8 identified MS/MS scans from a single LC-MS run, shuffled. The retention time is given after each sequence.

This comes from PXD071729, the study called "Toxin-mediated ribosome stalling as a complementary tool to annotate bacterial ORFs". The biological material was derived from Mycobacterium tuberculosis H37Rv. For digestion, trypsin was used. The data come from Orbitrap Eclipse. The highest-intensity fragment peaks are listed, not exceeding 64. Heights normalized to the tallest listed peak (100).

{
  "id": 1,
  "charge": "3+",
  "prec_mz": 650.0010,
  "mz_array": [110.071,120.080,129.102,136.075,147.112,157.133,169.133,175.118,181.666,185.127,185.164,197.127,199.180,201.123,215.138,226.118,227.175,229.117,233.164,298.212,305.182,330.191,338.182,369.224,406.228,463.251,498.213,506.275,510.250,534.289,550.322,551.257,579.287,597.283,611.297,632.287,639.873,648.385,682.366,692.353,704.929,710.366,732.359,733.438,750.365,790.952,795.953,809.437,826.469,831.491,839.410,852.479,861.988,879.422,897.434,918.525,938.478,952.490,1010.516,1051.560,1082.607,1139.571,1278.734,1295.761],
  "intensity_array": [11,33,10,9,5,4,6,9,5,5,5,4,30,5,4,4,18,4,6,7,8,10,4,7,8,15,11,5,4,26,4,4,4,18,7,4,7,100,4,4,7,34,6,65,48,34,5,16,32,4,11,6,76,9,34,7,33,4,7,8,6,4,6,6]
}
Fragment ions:
m/z 147.112: y1 +K
m/z 305.182: y3 +GT
m/z 406.228: y4 +T
m/z 463.251: y5 +G
m/z 534.289: y6 +A
m/z 750.365: y8 +TD
m/z 897.434: y9 +F
m/z 1010.516: y10 +L
m/z 201.123: b2 +VT
m/z 338.182: b3 +H
m/z 498.213: b4 +C[Carbamidomethyl]
m/z 597.283: b5 +V
m/z 710.366: b6 +L
m/z 809.437: b7 +V
m/z 938.478: b8 +E
m/z 1051.560: b9 +L
m/z 129.102: y1-H2O
m/z 632.287: y7-NH3
m/z 732.359: y8-H2O
m/z 879.422: y9-H2O
m/z 692.353: b6-H2O
m/z 510.250: HC[Carbamidomethyl]VL internal
m/z 110.071: immonium H
m/z 120.080: immonium F
Best match: VTHC[Carbamidomethyl]VLVELFTDAGTGTK, probability 99%
Eluted at 108.7 min

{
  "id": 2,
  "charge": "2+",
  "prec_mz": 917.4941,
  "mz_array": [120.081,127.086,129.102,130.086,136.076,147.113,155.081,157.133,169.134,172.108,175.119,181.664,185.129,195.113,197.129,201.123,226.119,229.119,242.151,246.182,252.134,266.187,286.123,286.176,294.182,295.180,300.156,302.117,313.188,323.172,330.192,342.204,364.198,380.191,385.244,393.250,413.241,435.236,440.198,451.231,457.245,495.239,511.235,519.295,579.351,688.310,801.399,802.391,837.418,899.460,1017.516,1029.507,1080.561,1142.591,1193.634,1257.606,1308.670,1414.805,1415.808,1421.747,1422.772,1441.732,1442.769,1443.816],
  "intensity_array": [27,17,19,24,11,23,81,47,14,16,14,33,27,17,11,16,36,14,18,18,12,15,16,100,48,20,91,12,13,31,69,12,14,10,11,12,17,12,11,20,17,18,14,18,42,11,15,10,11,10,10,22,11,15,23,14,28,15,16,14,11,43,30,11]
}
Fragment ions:
m/z 147.113: y1 +K
m/z 246.182: y2 +V
m/z 393.250: y3 +F
m/z 837.418: y7
m/z 1080.561: y9 +SR
m/z 1193.634: y10 +I
m/z 1308.670: y11 +D
m/z 1421.747: y12 +L
m/z 185.129: b2 +AL
m/z 300.156: b3 +D
m/z 413.241: b4 +L
m/z 1441.732: b13
m/z 129.102: y1-H2O
m/z 130.086: y1-NH3
m/z 157.133: a2
m/z 385.244: a4
m/z 342.204: LDL internal
m/z 120.081: immonium F
Best match: ALDLLDISRPTMDFVK, probability 99%
Eluted at 110.6 min

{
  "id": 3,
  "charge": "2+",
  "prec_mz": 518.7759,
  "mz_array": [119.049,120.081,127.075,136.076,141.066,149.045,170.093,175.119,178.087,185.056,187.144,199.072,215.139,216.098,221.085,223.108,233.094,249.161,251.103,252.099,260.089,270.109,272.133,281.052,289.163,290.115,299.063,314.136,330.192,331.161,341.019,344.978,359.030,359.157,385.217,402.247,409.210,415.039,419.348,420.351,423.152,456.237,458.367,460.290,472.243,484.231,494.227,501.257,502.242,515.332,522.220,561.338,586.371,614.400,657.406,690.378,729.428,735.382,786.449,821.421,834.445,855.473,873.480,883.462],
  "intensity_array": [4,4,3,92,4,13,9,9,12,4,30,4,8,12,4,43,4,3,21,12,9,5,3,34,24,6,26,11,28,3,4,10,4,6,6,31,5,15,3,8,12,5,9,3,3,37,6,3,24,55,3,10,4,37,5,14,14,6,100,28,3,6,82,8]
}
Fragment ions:
m/z 175.119: y1 +R
m/z 289.163: y3 +GG
m/z 402.247: y4 +L
m/z 515.332: y5 +L
m/z 614.400: y6 +V
m/z 729.428: y7 +D
m/z 786.449: y8 +G
m/z 873.480: y9 +S
m/z 251.103: b2 +YS
m/z 423.152: b4 +GD
m/z 522.220: b5 +V
m/z 272.133: y3-NH3
m/z 385.217: y4-NH3
m/z 855.473: y9-H2O
m/z 233.094: b2-H2O
m/z 290.115: b3-H2O
m/z 223.108: a2
m/z 494.227: a5
m/z 260.089: SGD internal
m/z 359.157: SGDV internal
m/z 136.076: immonium Y
Best match: YSGDVLLGGR, probability 99%
Another precursor seems to contribute: TLMETTLAR (2+, m/z 518.28): b2 215.139, y4 460.290, y5 561.338, y6 690.378, y7 821.421
Eluted at 62.8 min

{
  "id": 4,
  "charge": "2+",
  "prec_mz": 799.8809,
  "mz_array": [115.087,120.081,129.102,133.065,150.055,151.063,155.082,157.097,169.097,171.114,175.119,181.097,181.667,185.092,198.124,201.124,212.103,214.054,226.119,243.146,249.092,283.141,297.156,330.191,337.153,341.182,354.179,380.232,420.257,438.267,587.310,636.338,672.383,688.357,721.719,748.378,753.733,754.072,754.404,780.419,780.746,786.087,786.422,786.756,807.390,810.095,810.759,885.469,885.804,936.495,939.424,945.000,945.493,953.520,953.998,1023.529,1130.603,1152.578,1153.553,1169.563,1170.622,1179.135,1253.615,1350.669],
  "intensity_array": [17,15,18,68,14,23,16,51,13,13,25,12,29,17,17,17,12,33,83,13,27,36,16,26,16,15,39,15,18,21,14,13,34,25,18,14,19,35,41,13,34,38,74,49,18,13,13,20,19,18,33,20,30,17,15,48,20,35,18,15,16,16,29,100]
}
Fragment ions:
m/z 175.119: y1 +R
m/z 672.383: y5
m/z 936.495: y7 +YT
m/z 1023.529: y8 +S
m/z 1152.578: y9 +E
m/z 1253.615: y10 +T
m/z 1350.669: y11 +P
m/z 249.092: b2 +TM[Oxidation]
m/z 185.092: b2-CH4SO
Best match: TM[Oxidation]PTESYTPWITR, probability 99%
Eluted at 81.6 min

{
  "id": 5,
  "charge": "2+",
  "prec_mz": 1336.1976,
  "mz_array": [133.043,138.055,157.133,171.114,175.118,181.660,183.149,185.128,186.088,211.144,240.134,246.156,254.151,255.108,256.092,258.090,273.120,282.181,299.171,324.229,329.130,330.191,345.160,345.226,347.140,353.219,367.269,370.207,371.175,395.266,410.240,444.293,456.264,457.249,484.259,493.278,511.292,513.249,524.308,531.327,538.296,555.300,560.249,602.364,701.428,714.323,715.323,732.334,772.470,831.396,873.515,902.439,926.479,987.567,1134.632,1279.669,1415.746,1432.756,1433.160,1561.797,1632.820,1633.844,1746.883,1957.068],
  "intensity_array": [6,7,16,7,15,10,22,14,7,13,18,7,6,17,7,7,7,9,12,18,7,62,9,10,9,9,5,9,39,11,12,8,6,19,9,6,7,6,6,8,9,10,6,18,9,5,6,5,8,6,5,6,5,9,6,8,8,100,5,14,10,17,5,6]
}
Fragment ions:
m/z 175.118: y1 +R
m/z 246.156: y2 +A
m/z 345.226: y3 +V
m/z 444.293: y4 +V
m/z 531.327: y5 +S
m/z 602.364: y6 +A
m/z 701.428: y7 +V
m/z 772.470: y8 +A
m/z 873.515: y9 +T
m/z 987.567: y10 +N
m/z 1134.632: y11 +F
m/z 1432.756: y15
m/z 1561.797: y16 +E
m/z 1632.820: y17 +A
m/z 185.128: b2 +AL
m/z 370.207: b4 +GQ
m/z 457.249: b5 +S
m/z 926.479: b9
m/z 1415.746: y15-NH3
m/z 538.296: b6-H2O
m/z 157.133: a2
m/z 171.114: LG internal
m/z 183.149: PI-CO internal
m/z 186.088: GQ internal
m/z 211.144: PI internal
m/z 255.108: GQS-H2O internal
m/z 258.090: C[Carbamidomethyl]P internal
m/z 273.120: GQS internal
m/z 299.171: LGQ internal
m/z 324.229: PIL internal
m/z 329.130: SVC[Carbamidomethyl]-H2O internal
m/z 347.140: SVC[Carbamidomethyl] internal
m/z 371.175: C[Carbamidomethyl]PI internal
m/z 395.266: PILA internal
m/z 484.259: C[Carbamidomethyl]PIL internal
m/z 524.308: PILAE internal
m/z 560.249: PGGSFN internal
m/z 133.043: immonium C(cam)
Best match: ALGQSVC[Carbamidomethyl]PILAEPGGSFNTAVASVVAR, probability 99%
Eluted at 107.7 min

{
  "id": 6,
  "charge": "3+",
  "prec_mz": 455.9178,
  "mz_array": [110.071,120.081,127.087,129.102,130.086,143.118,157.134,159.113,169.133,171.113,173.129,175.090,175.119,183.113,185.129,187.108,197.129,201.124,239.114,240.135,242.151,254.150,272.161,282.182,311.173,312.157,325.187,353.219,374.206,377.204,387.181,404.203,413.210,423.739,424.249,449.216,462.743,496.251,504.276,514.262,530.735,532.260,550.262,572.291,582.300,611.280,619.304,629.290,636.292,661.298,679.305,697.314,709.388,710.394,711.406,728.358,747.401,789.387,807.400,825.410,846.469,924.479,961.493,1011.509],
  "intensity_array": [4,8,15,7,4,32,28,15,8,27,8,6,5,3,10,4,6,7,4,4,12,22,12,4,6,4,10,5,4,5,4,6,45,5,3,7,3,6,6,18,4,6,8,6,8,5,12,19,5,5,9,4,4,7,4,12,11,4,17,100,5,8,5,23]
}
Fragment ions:
m/z 377.204: y3 +TEK
m/z 514.262: y4 +H
m/z 629.290: y5 +D
m/z 728.358: y6 +V
m/z 825.410: y7 +P
m/z 413.210: y7^2
m/z 924.479: y8 +V
m/z 462.743: y8^2
m/z 1011.509: y9 +S
m/z 171.113: b2 +VA
m/z 242.151: b3 +A
m/z 129.102: y1-H2O
m/z 130.086: y1-NH3
m/z 496.251: y4-H2O
m/z 611.280: y5-H2O
m/z 807.400: y7-H2O
m/z 404.203: y7-H2O^2
m/z 143.118: a2
m/z 157.134: AI-CO internal
m/z 159.113: SV-CO internal
m/z 169.133: VP-CO internal
m/z 173.129: IS-CO internal
m/z 183.113: IS-H2O internal
m/z 185.129: AI internal
m/z 187.108: SV internal
m/z 197.129: VP internal
m/z 201.124: IS internal
m/z 239.114: HT internal
m/z 254.150: AIS-H2O internal
m/z 272.161: AIS internal
m/z 312.157: PVD internal
m/z 449.216: PVDH internal
m/z 550.262: PVDHT internal
m/z 679.305: PVDHTE internal
m/z 110.071: immonium H
Best match: VAAISVPVDHTEK, probability 99%
Another precursor seems to contribute: AMTTDVKDELSR (3+, m/z 455.90): y1 175.119, y4 504.276, y5 619.304, y6 747.401, y7 846.469, y8 961.493
Eluted at 52.7 min

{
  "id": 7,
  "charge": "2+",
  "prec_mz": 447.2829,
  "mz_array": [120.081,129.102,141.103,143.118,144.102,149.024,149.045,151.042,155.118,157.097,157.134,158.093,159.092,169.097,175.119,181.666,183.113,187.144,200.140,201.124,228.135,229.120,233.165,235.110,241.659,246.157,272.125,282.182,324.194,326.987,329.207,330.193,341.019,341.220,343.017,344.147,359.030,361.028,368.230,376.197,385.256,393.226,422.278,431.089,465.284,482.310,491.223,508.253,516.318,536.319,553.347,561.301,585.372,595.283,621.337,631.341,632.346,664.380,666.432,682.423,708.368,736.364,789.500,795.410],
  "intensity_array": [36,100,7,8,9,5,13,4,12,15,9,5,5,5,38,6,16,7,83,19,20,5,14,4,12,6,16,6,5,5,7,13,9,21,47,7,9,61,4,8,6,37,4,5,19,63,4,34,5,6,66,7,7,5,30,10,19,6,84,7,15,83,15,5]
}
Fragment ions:
m/z 175.119: y1 +R
m/z 385.256: y3 +PL
m/z 482.310: y4 +P
m/z 241.659: y4^2
m/z 553.347: y5 +A
m/z 666.432: y6 +L
m/z 228.135: b2 +NL
m/z 341.220: b3 +L
m/z 158.093: y1-NH3
m/z 368.230: y3-NH3
m/z 465.284: y4-NH3
m/z 536.319: y5-NH3
m/z 324.194: b3-NH3
m/z 200.140: a2
m/z 282.182: LAP internal
Best match: NLLAPPLR, probability 99%
Another precursor seems to contribute: GVDLDFAR (2+, m/z 446.73): b2 157.097, y2 246.157, b3 272.125, y3 393.226, y4 508.253, y5 621.337, y6 736.364
Eluted at 72.7 min

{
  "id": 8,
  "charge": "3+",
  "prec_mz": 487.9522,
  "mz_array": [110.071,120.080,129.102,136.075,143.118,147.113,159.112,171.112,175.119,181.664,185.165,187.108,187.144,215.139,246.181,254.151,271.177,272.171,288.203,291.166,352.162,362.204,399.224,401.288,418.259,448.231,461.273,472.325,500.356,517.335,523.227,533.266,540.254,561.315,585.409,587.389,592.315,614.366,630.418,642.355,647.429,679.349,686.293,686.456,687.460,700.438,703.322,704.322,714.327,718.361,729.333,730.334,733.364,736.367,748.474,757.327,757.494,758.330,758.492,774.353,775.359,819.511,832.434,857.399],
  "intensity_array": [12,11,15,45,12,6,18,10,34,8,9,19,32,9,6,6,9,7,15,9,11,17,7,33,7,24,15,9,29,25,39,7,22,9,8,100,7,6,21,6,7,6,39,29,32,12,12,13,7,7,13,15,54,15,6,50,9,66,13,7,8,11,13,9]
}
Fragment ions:
m/z 147.113: y1 +K
m/z 246.181: y2 +V
m/z 517.335: y5 +VAT
m/z 630.418: y6 +I
m/z 448.231: b4
m/z 561.315: b5 +I
m/z 733.364: b7 +GD
m/z 832.434: b8 +V
m/z 129.102: y1-H2O
m/z 136.075: immonium Y
Best match: RYAGIGDVIVATVK, probability 99%
Eluted at 102.1 min